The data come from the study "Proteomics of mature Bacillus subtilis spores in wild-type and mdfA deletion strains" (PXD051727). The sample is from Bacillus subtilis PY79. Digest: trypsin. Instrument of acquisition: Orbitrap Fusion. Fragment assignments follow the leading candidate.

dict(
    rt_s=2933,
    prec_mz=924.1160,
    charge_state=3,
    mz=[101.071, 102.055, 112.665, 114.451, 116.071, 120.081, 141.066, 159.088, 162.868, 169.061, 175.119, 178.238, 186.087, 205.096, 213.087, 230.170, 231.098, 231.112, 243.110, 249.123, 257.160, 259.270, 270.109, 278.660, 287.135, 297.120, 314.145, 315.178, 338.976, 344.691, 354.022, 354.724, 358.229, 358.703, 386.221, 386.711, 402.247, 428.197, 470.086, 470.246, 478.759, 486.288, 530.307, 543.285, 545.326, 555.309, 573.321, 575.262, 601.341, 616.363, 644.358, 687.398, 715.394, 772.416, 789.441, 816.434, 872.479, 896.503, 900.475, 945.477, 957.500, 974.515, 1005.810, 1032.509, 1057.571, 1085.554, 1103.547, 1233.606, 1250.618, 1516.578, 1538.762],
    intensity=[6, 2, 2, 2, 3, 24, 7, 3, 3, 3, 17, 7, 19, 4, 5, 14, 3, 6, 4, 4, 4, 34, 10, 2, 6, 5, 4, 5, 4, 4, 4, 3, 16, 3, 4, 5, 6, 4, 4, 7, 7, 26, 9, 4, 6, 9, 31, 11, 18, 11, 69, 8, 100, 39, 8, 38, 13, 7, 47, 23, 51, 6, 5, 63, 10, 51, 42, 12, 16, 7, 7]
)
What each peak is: 101.071 (Q immonium), 102.055 (E immonium), 120.081 (F immonium), 175.119 (y1), 186.087 (GQ internal), 205.096 (FG internal), 213.087 (TE-H2O internal), 230.170 (cleaved tag), 231.098 (TE internal), 243.110 (GQG internal), 257.160 (y2-NH3), 287.135 (QSA internal), 314.145 (QGQ internal), 358.229 (b1), 402.247 (y3), 486.288 (b2), 530.307 (y4), 545.326 (a3), 555.309 (b3-H2O), 573.321 (b3), 601.341 (y5), 616.363 (a4), 644.358 (b4), 687.398 (a5), 715.394 (b5), 772.416 (b6), 872.479 (a7), 900.475 (b7), 957.500 (b8), 1085.554 (b9)
Potential peptides:
1. [TMT6plex]-QQSAAGQGQFGTEFASETDAQQVR | 99%
Modifications: a TMT 6/10/11-plex tag on the N-terminus | Chemical formula: C113[13C]4H181N34[15N]O43 | Monoisotopic mass: 2769.3157 Da | Precursor error: +3.8 ppm | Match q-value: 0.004 | Protein match: Small, acid-soluble spore protein gamma-type (P84585) | Location: 45-68 | Organism: Bacillus subtilis | Observed mass: 2769.326 Da | Peptide ends: one end was not made by the enzyme